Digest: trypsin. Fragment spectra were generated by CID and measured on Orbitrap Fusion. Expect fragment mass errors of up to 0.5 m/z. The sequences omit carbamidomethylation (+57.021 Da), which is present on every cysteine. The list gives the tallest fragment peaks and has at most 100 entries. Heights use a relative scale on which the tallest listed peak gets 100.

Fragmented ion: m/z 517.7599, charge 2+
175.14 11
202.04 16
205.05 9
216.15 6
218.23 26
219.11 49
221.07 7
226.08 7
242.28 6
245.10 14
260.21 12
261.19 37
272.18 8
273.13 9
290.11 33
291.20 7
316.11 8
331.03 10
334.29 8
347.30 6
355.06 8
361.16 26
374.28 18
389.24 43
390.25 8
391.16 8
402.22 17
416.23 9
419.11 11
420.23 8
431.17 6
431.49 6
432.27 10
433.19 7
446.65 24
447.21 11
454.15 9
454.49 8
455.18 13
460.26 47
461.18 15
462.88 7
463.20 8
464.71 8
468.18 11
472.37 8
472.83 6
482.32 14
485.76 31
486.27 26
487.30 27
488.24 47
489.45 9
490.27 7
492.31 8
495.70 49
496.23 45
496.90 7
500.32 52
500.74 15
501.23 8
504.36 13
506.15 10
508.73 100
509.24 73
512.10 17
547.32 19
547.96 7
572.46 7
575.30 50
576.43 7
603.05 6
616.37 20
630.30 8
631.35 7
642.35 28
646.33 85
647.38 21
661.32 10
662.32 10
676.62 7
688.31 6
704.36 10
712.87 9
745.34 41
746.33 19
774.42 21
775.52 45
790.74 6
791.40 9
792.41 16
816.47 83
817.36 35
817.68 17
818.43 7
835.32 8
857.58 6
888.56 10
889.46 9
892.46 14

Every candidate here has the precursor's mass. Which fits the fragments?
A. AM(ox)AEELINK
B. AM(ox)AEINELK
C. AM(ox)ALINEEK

Candidate A: AM(ox)AEELINK. Matching b and y ions: 14 for A, 12 for B and 8 for C.

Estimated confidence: 99%
Labelled peaks: precursor-H2O++ 508.73; y7 816.47; b2 219.11; y6 745.34; y2 261.19; y7 M+1 817.36; b3 290.11; y4 487.30; b7 774.42; y5 616.37; y6 M+1 746.33; y3 374.28; y8++ 482.32; b4 419.11; b8 888.56; b6 661.32; b3-H2O 272.18